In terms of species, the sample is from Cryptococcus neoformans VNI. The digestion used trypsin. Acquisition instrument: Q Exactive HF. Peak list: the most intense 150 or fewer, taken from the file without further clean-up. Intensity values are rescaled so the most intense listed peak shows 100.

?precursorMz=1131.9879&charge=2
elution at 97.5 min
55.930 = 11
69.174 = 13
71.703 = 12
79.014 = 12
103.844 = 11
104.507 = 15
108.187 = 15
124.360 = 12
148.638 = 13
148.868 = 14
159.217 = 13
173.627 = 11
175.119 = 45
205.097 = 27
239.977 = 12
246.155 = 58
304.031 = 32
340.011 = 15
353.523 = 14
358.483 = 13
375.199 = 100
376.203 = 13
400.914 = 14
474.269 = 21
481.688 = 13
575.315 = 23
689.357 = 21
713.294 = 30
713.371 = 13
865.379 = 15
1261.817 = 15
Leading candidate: GFVDDTENQFC[Carbamidomethyl]GGFNTVEAR (probable, 90%)
Modified residues: carbamidomethylation on C11; Chemical formula: C96H139N27O35S; Calculated monoisotopic mass: 2261.9648 Da; Matched intensity: 50%; Bonds covered: 8 of 19; Neutral mass: 2261.961 Da; Order taken from the database: G1-F2, V3-D5, T6-F14
Matched peaks: 175.12 y1; 246.16 y2; 375.20 y3; 474.27 y4; 575.32 y5; 689.36 y6; 865.38 y15^2; 205.10 b2; 376.20 y3 isotope